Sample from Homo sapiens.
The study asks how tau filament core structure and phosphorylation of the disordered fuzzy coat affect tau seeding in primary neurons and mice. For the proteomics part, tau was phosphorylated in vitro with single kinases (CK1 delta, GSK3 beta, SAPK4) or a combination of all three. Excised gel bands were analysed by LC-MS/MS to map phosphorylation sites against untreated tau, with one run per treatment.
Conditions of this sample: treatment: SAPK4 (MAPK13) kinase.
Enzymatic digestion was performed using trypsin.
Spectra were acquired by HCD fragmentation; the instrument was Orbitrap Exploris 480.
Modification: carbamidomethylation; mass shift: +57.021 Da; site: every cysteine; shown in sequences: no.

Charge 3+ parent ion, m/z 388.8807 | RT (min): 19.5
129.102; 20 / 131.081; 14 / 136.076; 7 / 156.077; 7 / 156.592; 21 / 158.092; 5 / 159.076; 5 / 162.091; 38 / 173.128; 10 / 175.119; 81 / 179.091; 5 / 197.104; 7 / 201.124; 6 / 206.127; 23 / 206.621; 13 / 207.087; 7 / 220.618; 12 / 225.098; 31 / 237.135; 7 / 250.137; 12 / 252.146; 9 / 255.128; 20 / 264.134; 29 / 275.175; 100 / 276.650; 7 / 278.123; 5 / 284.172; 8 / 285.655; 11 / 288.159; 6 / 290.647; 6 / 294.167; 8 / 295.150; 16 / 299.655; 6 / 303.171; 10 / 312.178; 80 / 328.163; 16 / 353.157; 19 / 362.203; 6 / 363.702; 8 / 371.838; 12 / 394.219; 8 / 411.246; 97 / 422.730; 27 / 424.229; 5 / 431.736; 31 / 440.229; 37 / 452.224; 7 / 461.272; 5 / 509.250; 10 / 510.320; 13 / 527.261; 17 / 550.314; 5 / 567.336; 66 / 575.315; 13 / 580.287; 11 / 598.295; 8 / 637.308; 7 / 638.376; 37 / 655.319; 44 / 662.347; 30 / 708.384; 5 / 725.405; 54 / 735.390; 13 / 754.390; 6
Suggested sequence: [+26.0157]-YIHSAGVVHR (0.90)
Modified residues: an acetaldehyde adduct on the N-terminus | Error: +0.3 ppm | Matched intensity: 84% | Bonds covered: 8 of 9 | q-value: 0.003 | Protein: Mitogen-activated protein kinase 13 (MAPK13, O15264) | Protein's organism: Homo sapiens | Measured neutral mass: 1163.620 Da
Fragment ions: 131.081 (int. SA-CO), 136.076 (Imm-Y), 156.592 (y2^2), 158.092 (y1-NH3), 159.076 (int. SA), 162.091 (a1), 175.119 (y1), 197.104 (int. HS-CO), 206.127 (y3^2), 207.087 (int. HS-H2O), 220.618 (b3^2), 225.098 (int. HS), 237.135 (int. VH), 255.128 (b4-H2O^2), 264.134 (b4^2), 275.175 (a2), 284.172 (y5^2), 288.159 (y8^3), 290.647 (b5-H2O^2), 294.167 (y2-H2O), 295.150 (y2-NH3), 299.655 (b5^2), 303.171 (b2), 312.178 (y2), 328.163 (b6^2), 353.157 (int. HSAG), 394.219 (y3-NH3), 411.246 (y3), 422.730 (y8-H2O^2), 431.736 (y8^2), 440.229 (b3), 509.250 (b4-H2O), 510.320 (y4), 527.261 (b4), 550.314 (y5-NH3), 567.336 (y5), 580.287 (b5-H2O), 598.295 (b5), 637.308 (b6-H2O), 638.376 (y6), 655.319 (b6), 708.384 (y7-NH3), 725.405 (y7), 754.390 (b7)